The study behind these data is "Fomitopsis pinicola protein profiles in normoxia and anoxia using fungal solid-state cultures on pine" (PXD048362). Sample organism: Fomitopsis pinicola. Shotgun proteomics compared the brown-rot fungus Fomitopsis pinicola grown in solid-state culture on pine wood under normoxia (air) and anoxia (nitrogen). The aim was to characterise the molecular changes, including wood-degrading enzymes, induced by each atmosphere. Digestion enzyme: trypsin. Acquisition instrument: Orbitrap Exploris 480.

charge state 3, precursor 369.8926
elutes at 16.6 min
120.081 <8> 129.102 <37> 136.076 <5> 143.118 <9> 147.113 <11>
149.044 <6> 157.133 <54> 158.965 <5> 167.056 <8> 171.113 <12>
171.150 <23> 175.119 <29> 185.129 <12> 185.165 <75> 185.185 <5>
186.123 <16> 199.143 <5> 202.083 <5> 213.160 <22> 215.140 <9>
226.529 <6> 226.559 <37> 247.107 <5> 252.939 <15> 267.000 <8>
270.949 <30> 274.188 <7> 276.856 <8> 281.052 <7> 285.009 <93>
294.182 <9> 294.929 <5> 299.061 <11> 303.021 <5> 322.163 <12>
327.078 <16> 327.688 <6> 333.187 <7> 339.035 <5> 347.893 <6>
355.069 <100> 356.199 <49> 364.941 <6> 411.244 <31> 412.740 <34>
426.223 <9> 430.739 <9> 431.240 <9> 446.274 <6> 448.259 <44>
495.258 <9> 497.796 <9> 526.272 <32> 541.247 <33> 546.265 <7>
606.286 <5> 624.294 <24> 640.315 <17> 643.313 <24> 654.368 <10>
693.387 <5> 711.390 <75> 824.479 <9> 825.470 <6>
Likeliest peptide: LVALGKDHVR, 99%
Elemental formula: C49H86N16O13
Error: -0.1 ppm
Share of listed intensity explained: 36%
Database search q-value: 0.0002
Source protein: NADP-dependent oxidoreductase domain-containing protein (FOMPIDRAFT_1022863, S8FMI1)
Residues: 286-295
Residues the ladder does not order: none
Fragment assignments:
- 175.119: y1
- 185.165: a2
- 213.160: b2
- 274.188: y2
- 327.688: y5²⁺
- 356.199: y6²⁺
- 411.244: y3
- 412.740: y7²⁺
- 448.259: y8²⁺
- 497.796: y9²⁺
- 526.272: y4
- 654.368: y5
- 693.387: y6-H2O
- 711.390: y6
- 824.479: y7